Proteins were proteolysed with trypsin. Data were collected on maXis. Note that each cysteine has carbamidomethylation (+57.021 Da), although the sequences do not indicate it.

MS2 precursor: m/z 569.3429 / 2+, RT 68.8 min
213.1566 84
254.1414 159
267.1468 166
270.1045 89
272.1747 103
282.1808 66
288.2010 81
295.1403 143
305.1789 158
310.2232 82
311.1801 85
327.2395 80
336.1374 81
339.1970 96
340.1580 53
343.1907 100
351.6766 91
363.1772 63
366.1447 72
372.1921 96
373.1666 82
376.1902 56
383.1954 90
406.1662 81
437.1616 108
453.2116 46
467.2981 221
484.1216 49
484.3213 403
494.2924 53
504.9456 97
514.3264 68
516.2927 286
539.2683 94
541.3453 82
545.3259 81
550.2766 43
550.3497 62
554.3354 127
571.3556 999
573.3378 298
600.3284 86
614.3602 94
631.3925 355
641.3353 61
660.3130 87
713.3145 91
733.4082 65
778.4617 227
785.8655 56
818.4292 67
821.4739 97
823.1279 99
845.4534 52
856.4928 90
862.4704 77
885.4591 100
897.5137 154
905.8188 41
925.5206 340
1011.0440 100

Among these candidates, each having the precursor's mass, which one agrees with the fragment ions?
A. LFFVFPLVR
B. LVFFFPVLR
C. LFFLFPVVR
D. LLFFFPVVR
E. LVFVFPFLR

LVFFFPVLR (B). Matched b and y ions by option: 2 for A, 6 for B, 0 for C, 0 for D and 4 for E.

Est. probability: 0.99
Labelled peaks: 213.1566: b2, 288.2010: y2, 467.2981: y4-NH3, 484.3213: y4, 614.3602: y5-NH3, 631.3925: y5, 733.4082: b6-H2O, 778.4617: y6, 925.5206: y7